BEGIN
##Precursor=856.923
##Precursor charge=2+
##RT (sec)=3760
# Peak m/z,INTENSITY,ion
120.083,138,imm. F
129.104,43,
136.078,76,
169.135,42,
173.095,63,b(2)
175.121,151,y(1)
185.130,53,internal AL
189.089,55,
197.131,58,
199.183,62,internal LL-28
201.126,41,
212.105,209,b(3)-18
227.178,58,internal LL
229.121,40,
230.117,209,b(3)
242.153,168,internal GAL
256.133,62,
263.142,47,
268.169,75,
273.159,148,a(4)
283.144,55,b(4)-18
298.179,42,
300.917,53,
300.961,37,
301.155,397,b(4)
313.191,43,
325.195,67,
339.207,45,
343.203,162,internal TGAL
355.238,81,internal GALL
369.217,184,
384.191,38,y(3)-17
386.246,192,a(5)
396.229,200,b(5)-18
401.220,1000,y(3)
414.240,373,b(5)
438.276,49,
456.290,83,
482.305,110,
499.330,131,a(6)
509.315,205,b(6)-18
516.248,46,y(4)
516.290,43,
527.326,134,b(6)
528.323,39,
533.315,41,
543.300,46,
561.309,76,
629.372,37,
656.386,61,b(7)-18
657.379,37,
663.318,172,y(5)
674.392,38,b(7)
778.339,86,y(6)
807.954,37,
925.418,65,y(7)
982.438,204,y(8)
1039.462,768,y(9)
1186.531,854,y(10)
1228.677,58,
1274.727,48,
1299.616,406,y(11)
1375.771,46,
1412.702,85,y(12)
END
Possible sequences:
* ATGALLFGGFDFDPER 90%
Monoisotopic mass: 1711.8206 Da
Explained intensity: 80%
Backbone bonds with an ion: 13 of 15

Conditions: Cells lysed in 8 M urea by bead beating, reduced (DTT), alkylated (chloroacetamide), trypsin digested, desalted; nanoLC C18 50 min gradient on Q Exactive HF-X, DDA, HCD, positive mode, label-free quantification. Sample conditions: material: bacterial cells; medium: meat simulation medium; time: exponential growth phase. The digesting enzyme was trypsin. Spectra were recorded on Q Exactive HF-X using HCD fragmentation.